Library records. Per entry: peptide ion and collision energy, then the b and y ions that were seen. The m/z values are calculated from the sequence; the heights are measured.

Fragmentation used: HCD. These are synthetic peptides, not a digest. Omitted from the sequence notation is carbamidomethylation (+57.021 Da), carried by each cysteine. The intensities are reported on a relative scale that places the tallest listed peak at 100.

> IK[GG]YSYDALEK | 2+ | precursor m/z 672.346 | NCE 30
mz: 147.11; abundance: 10; ion: y1+
mz: 276.16; abundance: 10; ion: y2+
mz: 356.23; abundance: 14; ion: b2+
mz: 389.24; abundance: 7; ion: y3+
mz: 460.28; abundance: 13; ion: y4+
mz: 519.29; abundance: 8; ion: b3+
mz: 575.30; abundance: 6; ion: y5+
mz: 606.32; abundance: 2; ion: b4+
mz: 615.80; abundance: 39; ion: y9++
mz: 738.37; abundance: 8; ion: y6+
mz: 769.39; abundance: 1; ion: b5+
mz: 825.40; abundance: 32; ion: y7+
mz: 884.41; abundance: 3; ion: b6+
mz: 955.45; abundance: 7; ion: b7+
mz: 988.46; abundance: 100; ion: y8+
mz: 1068.54; abundance: 3; ion: b8+
mz: 1197.58; abundance: 2; ion: b9+
mz: 1230.60; abundance: 8; ion: y9+

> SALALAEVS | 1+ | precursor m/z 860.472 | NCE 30
mz: 205.12; abundance: 9; ion: y2+
mz: 272.16; abundance: 59; ion: b3+
mz: 343.20; abundance: 100; ion: b4+
mz: 456.28; abundance: 36; ion: b5+
mz: 527.32; abundance: 32; ion: b6+
mz: 656.36; abundance: 36; ion: b7+
mz: 755.43; abundance: 7; ion: b8+

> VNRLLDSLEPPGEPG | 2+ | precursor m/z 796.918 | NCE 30
mz: 173.09; abundance: 73; ion: y2+
mz: 302.13; abundance: 1; ion: y3+
mz: 370.22; abundance: 1; ion: b3+
mz: 456.21; abundance: 7; ion: y5+
mz: 553.26; abundance: 85; ion: y6+
mz: 569.32; abundance: 2; ion: b10++
mz: 596.39; abundance: 4; ion: b5+
mz: 646.35; abundance: 2; ion: b12++
mz: 710.88; abundance: 9; ion: b13++
mz: 711.41; abundance: 17; ion: b6+
mz: 798.45; abundance: 3; ion: b7+
mz: 911.53; abundance: 11; ion: b8+
mz: 1040.57; abundance: 100; ion: b9+
mz: 1137.63; abundance: 5; ion: b10+
mz: 1291.70; abundance: 4; ion: b12+
mz: 1420.74; abundance: 43; ion: b13+

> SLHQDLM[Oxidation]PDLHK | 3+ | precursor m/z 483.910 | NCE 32
mz: 147.11; abundance: 10; ion: y1+
mz: 201.12; abundance: 6; ion: b2+
mz: 233.62; abundance: 1; ion: b4++
mz: 284.17; abundance: 22; ion: y2+
mz: 291.14; abundance: 9; ion: b5++
mz: 305.17; abundance: 15; ion: y5++
mz: 338.18; abundance: 17; ion: b3+
mz: 347.68; abundance: 8; ion: b6++
mz: 378.69; abundance: 4; ion: y6++
mz: 397.26; abundance: 27; ion: y3+
mz: 421.20; abundance: 2; ion: b7++
mz: 435.23; abundance: 15; ion: y7++
mz: 466.24; abundance: 9; ion: b4+
mz: 512.28; abundance: 9; ion: y4+
mz: 581.27; abundance: 59; ion: b5+
mz: 609.34; abundance: 100; ion: y5+
mz: 625.30; abundance: 5; ion: y10++
mz: 694.35; abundance: 59; ion: b6+
mz: 756.37; abundance: 5; ion: y6+
mz: 841.39; abundance: 5; ion: b7+

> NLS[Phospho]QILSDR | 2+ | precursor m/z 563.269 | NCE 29
mz: 175.12; abundance: 28; ion: y1+
mz: 228.13; abundance: 43; ion: b2+
mz: 290.15; abundance: 6; ion: y2+
mz: 377.18; abundance: 65; ion: y3+
mz: 395.13; abundance: 9; ion: b3+
mz: 490.26; abundance: 100; ion: y4+
mz: 523.19; abundance: 7; ion: b4+
mz: 603.35; abundance: 61; ion: y5+
mz: 636.28; abundance: 7; ion: b5+
mz: 731.40; abundance: 80; ion: y6+
mz: 898.40; abundance: 67; ion: y7+

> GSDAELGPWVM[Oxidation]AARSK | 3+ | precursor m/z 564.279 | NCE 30
mz: 145.06; abundance: 16; ion: b2+
mz: 147.11; abundance: 11; ion: y1+
mz: 234.14; abundance: 3; ion: y2+
mz: 260.09; abundance: 29; ion: b3+
mz: 331.12; abundance: 8; ion: b4+
mz: 389.72; abundance: 4; ion: y7++
mz: 390.25; abundance: 3; ion: y3+
mz: 460.17; abundance: 3; ion: b5+
mz: 461.28; abundance: 11; ion: y4+
mz: 482.76; abundance: 3; ion: y8++
mz: 531.28; abundance: 56; ion: y9++
mz: 532.32; abundance: 20; ion: y5+
mz: 559.79; abundance: 100; ion: y10++
mz: 616.33; abundance: 64; ion: y11++
mz: 679.36; abundance: 37; ion: y6+
mz: 680.86; abundance: 42; ion: y12++
mz: 716.37; abundance: 28; ion: y13++
mz: 773.89; abundance: 22; ion: y14++
mz: 778.42; abundance: 24; ion: y7+
mz: 964.50; abundance: 10; ion: y8+
mz: 1061.56; abundance: 11; ion: y9+
mz: 1118.58; abundance: 12; ion: y10+

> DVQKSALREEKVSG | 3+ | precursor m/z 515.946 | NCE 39
mz: 163.07; abundance: 100; ion: y2+
mz: 215.10; abundance: 32; ion: b2+
mz: 262.14; abundance: 8; ion: y3+
mz: 315.17; abundance: 2; ion: b6++
mz: 343.16; abundance: 9; ion: b3+
mz: 390.23; abundance: 6; ion: y4+
mz: 449.76; abundance: 1; ion: b8++
mz: 459.26; abundance: 4; ion: y8++
mz: 471.26; abundance: 6; ion: b4+
mz: 494.77; abundance: 5; ion: y9++
mz: 514.28; abundance: 3; ion: b9++
mz: 519.28; abundance: 4; ion: y5+
mz: 538.29; abundance: 30; ion: y10++
mz: 558.29; abundance: 3; ion: b5+
mz: 578.80; abundance: 9; ion: b10++
mz: 602.34; abundance: 32; ion: y11++
mz: 642.85; abundance: 18; ion: b11++
mz: 666.37; abundance: 11; ion: y12++
mz: 692.38; abundance: 4; ion: b12++
mz: 804.42; abundance: 3; ion: y7+
mz: 898.51; abundance: 2; ion: b8+
mz: 917.51; abundance: 3; ion: y8+
mz: 988.54; abundance: 6; ion: y9+
mz: 1075.57; abundance: 20; ion: y10+
mz: 1156.60; abundance: 1; ion: b10+
mz: 1284.69; abundance: 2; ion: b11+

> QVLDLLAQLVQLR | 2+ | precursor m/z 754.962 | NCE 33
mz: 175.12; abundance: 15; ion: y1+
mz: 228.13; abundance: 35; ion: b2+
mz: 288.20; abundance: 10; ion: y2+
mz: 341.22; abundance: 11; ion: b3+
mz: 416.26; abundance: 18; ion: y3+
mz: 456.25; abundance: 14; ion: b4+
mz: 515.33; abundance: 21; ion: y4+
mz: 569.33; abundance: 8; ion: b5+
mz: 628.41; abundance: 21; ion: y5+
mz: 682.41; abundance: 2; ion: b6+
mz: 753.45; abundance: 3; ion: b7+
mz: 756.47; abundance: 37; ion: y6+
mz: 827.51; abundance: 100; ion: y7+
mz: 881.51; abundance: 2; ion: b8+
mz: 940.59; abundance: 68; ion: y8+
mz: 994.59; abundance: 1; ion: b9+
mz: 1053.68; abundance: 31; ion: y9+
mz: 1168.70; abundance: 40; ion: y10+
mz: 1281.79; abundance: 60; ion: y11+
mz: 1380.86; abundance: 3; ion: y12+

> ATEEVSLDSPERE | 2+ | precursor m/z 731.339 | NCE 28
mz: 173.09; abundance: 9; ion: b2+
mz: 302.13; abundance: 6; ion: b3+
mz: 304.16; abundance: 4; ion: y2+
mz: 431.18; abundance: 32; ion: b4+
mz: 516.25; abundance: 1; ion: y9++
mz: 530.26; abundance: 35; ion: y4+
mz: 617.29; abundance: 38; ion: y5+
mz: 645.30; abundance: 3; ion: y11++
mz: 657.81; abundance: 2; ion: b12++
mz: 695.82; abundance: 2; ion: y12++
mz: 732.32; abundance: 43; ion: y6+
mz: 845.39; abundance: 27; ion: b8+
mz: 932.42; abundance: 100; ion: b9+
mz: 1031.50; abundance: 30; ion: y9+
mz: 1160.54; abundance: 15; ion: y10+
mz: 1289.59; abundance: 8; ion: y11+

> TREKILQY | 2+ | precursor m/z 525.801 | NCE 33
mz: 182.08; abundance: 42; ion: y1+
mz: 258.16; abundance: 12; ion: b2+
mz: 310.14; abundance: 31; ion: y2+
mz: 314.69; abundance: 19; ion: b5++
mz: 371.23; abundance: 33; ion: b6++
mz: 387.20; abundance: 16; ion: b3+
mz: 423.22; abundance: 6; ion: y3+
mz: 435.26; abundance: 28; ion: b7++
mz: 515.29; abundance: 52; ion: b4+
mz: 628.38; abundance: 89; ion: b5+
mz: 741.46; abundance: 100; ion: b6+
mz: 793.45; abundance: 2; ion: y6+
mz: 869.52; abundance: 17; ion: b7+

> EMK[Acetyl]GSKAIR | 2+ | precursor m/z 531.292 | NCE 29
mz: 175.12; abundance: 21; ion: y1+
mz: 244.17; abundance: 1; ion: y4++
mz: 261.09; abundance: 6; ion: b2+
mz: 288.20; abundance: 8; ion: y2+
mz: 316.20; abundance: 4; ion: y6++
mz: 359.24; abundance: 17; ion: y3+
mz: 401.25; abundance: 73; ion: y7++
mz: 431.20; abundance: 12; ion: b3+
mz: 466.77; abundance: 37; ion: y8++
mz: 487.34; abundance: 10; ion: y4+
mz: 574.37; abundance: 14; ion: y5+
mz: 631.39; abundance: 100; ion: y6+
mz: 774.38; abundance: 5; ion: b7+
mz: 801.49; abundance: 40; ion: y7+
mz: 887.47; abundance: 3; ion: b8+

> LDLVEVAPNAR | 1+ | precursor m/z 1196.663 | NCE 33
mz: 175.12; abundance: 20; ion: y1+
mz: 229.12; abundance: 10; ion: b2+
mz: 246.16; abundance: 7; ion: y2+
mz: 342.20; abundance: 23; ion: b3+
mz: 441.27; abundance: 12; ion: b4+
mz: 457.25; abundance: 26; ion: y4+
mz: 528.29; abundance: 14; ion: y5+
mz: 570.31; abundance: 17; ion: b5+
mz: 627.36; abundance: 36; ion: y6+
mz: 669.38; abundance: 6; ion: b6+
mz: 740.42; abundance: 4; ion: b7+
mz: 756.40; abundance: 4; ion: y7+
mz: 855.47; abundance: 3; ion: y8+
mz: 951.51; abundance: 2; ion: b9+
mz: 968.55; abundance: 100; ion: y9+
mz: 1083.58; abundance: 2; ion: y10+

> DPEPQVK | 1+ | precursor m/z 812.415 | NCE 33
mz: 213.09; abundance: 5; ion: b2+
mz: 246.18; abundance: 10; ion: y2+
mz: 342.13; abundance: 10; ion: b3+
mz: 374.24; abundance: 3; ion: y3+
mz: 439.18; abundance: 2; ion: b4+
mz: 471.29; abundance: 100; ion: y4+
mz: 567.24; abundance: 9; ion: b5+
mz: 600.34; abundance: 5; ion: y5+
mz: 666.31; abundance: 5; ion: b6+
mz: 697.39; abundance: 49; ion: y6+

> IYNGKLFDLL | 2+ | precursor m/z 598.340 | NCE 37
mz: 132.10; abundance: 100; ion: y1+
mz: 245.19; abundance: 35; ion: y2+
mz: 277.15; abundance: 74; ion: b2+
mz: 391.20; abundance: 14; ion: b3+
mz: 448.22; abundance: 16; ion: b4+
mz: 576.31; abundance: 65; ion: b5+
mz: 689.40; abundance: 42; ion: b6+
mz: 748.46; abundance: 13; ion: y6+
mz: 805.48; abundance: 26; ion: y7+
mz: 836.47; abundance: 14; ion: b7+
mz: 919.52; abundance: 32; ion: y8+
mz: 951.49; abundance: 61; ion: b8+
mz: 1082.59; abundance: 14; ion: y9+